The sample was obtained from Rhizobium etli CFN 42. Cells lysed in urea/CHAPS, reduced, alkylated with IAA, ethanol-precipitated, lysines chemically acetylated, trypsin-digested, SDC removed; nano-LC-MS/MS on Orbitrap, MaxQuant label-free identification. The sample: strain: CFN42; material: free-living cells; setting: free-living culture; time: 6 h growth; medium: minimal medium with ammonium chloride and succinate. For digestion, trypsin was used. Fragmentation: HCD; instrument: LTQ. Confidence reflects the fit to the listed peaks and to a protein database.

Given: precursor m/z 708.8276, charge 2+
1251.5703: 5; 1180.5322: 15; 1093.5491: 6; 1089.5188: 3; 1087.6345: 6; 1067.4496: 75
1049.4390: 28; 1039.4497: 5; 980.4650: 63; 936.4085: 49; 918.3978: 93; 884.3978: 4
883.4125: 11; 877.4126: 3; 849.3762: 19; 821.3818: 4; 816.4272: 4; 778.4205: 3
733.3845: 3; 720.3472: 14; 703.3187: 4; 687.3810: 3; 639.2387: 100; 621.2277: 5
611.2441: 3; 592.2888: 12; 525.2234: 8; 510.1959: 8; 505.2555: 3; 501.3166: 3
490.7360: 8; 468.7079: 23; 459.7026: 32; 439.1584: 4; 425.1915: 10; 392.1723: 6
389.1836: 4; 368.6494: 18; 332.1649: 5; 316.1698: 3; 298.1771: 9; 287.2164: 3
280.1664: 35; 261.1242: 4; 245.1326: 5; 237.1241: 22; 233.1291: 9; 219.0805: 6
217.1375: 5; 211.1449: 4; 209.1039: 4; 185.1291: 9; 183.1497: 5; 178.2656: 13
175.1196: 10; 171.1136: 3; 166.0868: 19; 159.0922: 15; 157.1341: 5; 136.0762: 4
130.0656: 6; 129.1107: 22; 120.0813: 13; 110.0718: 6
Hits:
1. HADDAEPLSMLAF [99%]
PTMs: none
Formula: C62H93N15O21S
Calculated mass: 1415.6391 Da
Precursor error: +1.1 ppm
Share of listed intensity explained: 73%
Backbone bonds with an ion: 10 of 12
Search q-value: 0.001
Source protein: Elongation factor G (fusA, Q2K9L9)
Protein positions: 307-319
Organism: Rhizobium etli
Residues the ladder does not order: H1-A2
Fragment assignments: 166.0868 y1, 237.1241 y2, 778.4205 y7, 209.1039 b2, 439.1584 b4, 510.1959 b5, 639.2387 b6, 368.6494 b7²⁺, 849.3762 b8, 425.1915 b8²⁺, 936.4085 b9, 468.7079 b9²⁺, 1067.4496 b10, 1180.5322 b11, 1251.5703 b12, 621.2277 b6-H2O, 918.3978 b9-H2O, 459.7026 b9-H2O²⁺, 1049.4390 b10-H2O, 525.2234 b10-H2O²⁺, 611.2441 a6, 821.3818 a8, 1039.4497 a10, 157.1341 int. LA-CO, 183.1497 int. PL-CO, 185.1291 int. LA, 211.1449 int. PL, 217.1375 int. ML-CO, 219.0805 int. SM, 245.1326 int. ML, 280.1664 int. PLS-H2O, 298.1771 int. PLS, 316.1698 int. MLA, 332.1649 int. LSM, 110.0718 Imm-H, 120.0813 Imm-F